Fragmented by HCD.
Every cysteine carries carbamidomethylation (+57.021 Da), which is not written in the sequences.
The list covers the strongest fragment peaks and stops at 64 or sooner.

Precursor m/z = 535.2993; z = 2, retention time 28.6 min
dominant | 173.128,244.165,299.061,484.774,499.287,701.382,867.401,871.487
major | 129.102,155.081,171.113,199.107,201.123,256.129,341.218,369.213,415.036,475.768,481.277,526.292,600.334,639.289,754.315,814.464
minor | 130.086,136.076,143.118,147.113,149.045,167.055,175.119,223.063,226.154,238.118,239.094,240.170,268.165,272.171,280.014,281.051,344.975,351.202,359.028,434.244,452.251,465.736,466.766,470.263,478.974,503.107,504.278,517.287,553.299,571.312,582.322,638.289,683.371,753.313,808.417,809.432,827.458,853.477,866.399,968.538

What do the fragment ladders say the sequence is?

The precursor sits at m/z 535.2993 with charge 2+, so the neutral mass is 1068.584 Da.

y ions, from the C-terminus, starting at water plus a proton (19.018):
y1 147.113: +128.095 = K
y2 244.165: +97.052 = P
y(n) 499.287: +255.122 = residues not identified by this step
y(n) 600.334: +101.047 = T
y(n) 701.382: +101.048 = T
y(n) 814.464: +113.082 = L/I
y(n) 871.487: +57.023 = G
y(n) 968.538: +97.051 = P
Between the last y ion and the whole peptide (MH+): 101.05 = T

b ions read from the N-terminal end; the starting point is a proton (1.007):
b2 199.107: +198.100 = a gap that may be P + T (this step gives no order)
b3 256.129: +57.022 = G
b4 369.213: +113.084 = L/I
b5 470.263: +101.050 = T
b6 571.312: +101.049 = T

These steps get as far as TPGLTT{255.122}PK, leaving the gaps open. I and L are not distinguished.

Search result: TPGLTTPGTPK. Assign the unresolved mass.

255.122 = PGT (calculated 255.122)
Whole peptide: calculated 1068.582 Da, measured 1068.584.

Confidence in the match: near certain
Annotation: 129.102 y1-H2O | 130.086 y1-NH3 | 147.113 y1 | 155.081 internal-PG | 171.113 a2 | 199.107 b2 | 226.154 y2-H2O | 238.118 b3-H2O | 244.165 y2 | 256.129 b3 | 268.165 internal-PGL | 341.218 a4 | 351.202 b4-H2O | 369.213 b4 | 452.251 b5-H2O | 470.263 b5 | 475.768 y10-H2O(2+) | 481.277 y5-H2O | 484.774 y10(2+) | 499.287 y5 | 526.292 prec-H2O(2+) | 553.299 b6-H2O | 571.312 b6 | 582.322 y6-H2O | 600.334 y6 | 683.371 y7-H2O | 701.382 y7 | 808.417 b9-H2O | 814.464 y8 | 853.477 y9-H2O | 871.487 y9 | 968.538 y10